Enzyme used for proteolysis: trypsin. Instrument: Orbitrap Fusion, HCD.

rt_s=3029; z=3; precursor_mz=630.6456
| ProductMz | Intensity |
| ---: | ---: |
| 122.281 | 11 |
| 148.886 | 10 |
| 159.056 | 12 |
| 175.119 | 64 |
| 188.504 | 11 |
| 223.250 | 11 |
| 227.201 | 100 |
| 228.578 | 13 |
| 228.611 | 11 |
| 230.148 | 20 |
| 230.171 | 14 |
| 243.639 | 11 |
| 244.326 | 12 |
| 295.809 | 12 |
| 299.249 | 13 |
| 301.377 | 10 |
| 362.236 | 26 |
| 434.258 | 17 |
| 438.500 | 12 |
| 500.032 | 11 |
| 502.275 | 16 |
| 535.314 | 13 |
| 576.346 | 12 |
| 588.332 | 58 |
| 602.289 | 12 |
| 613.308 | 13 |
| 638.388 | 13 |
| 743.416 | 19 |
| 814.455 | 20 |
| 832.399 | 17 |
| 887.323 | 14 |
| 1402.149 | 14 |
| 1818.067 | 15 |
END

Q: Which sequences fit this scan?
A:
  (+304.21)-GPEEDDEAIQAQQR [99%]

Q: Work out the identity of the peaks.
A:
m/z 175.119: y1
m/z 362.236: b1
m/z 502.275: y4
m/z 588.332: b3
m/z 613.308: y5-NH3
m/z 743.416: y6
m/z 814.455: y7
m/z 832.399: b5